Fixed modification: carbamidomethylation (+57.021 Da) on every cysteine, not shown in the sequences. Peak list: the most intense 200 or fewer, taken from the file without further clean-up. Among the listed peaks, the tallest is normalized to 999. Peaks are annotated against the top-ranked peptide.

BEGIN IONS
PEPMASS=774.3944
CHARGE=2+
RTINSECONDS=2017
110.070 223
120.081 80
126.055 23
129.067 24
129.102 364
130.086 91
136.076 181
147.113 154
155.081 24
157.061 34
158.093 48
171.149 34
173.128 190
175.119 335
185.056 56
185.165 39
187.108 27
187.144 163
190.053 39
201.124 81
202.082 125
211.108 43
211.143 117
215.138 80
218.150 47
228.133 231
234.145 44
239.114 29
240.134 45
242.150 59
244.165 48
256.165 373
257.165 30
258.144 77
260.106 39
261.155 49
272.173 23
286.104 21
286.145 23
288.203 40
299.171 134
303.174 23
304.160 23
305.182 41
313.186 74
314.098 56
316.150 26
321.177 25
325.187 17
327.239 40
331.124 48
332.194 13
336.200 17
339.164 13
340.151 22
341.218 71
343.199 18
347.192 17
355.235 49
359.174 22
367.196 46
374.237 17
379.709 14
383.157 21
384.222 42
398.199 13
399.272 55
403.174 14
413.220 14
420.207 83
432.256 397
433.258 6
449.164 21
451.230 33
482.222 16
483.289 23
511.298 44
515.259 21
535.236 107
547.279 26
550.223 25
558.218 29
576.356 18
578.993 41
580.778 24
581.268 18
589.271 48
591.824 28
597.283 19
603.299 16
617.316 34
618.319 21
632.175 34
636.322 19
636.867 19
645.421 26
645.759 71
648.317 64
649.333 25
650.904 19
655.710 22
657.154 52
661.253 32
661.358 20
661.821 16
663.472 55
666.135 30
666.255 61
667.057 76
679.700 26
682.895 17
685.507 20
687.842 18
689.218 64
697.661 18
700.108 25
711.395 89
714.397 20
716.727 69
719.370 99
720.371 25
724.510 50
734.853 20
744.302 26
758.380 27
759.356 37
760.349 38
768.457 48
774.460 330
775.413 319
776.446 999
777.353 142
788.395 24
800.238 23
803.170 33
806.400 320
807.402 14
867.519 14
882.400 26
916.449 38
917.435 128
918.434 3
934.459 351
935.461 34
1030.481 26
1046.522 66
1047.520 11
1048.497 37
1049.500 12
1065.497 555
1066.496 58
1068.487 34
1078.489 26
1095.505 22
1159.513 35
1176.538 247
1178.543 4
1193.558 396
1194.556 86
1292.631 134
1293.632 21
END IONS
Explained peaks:
mz,ion
175.119,y(1) +R
304.160,y(2) +E
432.256,y(3) +K
547.279,y(4) +D
719.370,y(6) +TA
806.400,y(7) +S
934.459,y(8) +Q
1065.497,y(9) +M
1193.558,y(10) +Q
597.283,y(10)^2
1292.631,y(11) +V
256.165,b(3) +VGV
355.235,b(4) +V
483.289,b(5) +Q
158.093,y(1)-NH3
788.395,y(7)-H2O
916.449,y(8)-H2O
917.435,y(8)-NH3
1176.538,y(10)-NH3
687.842,y(12)-NH3^2
129.102,a(2)
327.239,a(4)
359.174,internal VQM
384.222,internal GVVQ
433.258,y(3) 13C
720.371,y(6) 13C
807.402,y(7) 13C
918.434,y(8)-NH3 13C
935.461,y(8) 13C
1066.496,y(9) 13C
1194.556,y(10) 13C
1293.632,y(11) 13C
Top candidate: VGVVQMQSTADKER
Confidence: almost certain
Not ruled out: none in contention
Theoretical neutral mass: 1546.7773 Da; Error: -2.0 ppm; Matched intensity: 37%; Cleavages seen: 10 of 13; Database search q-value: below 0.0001; Residues the ladder does not order: V1-V3, T9-A10

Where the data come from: Taxonomy: Schistosoma mansoni. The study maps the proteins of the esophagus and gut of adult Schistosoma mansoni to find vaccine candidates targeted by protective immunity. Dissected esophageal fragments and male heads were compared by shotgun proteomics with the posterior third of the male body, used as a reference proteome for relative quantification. Recorded for this sample: material: male head; time: adult, 45 days after mouse infection; sex: male. Peptides were generated by digestion with trypsin.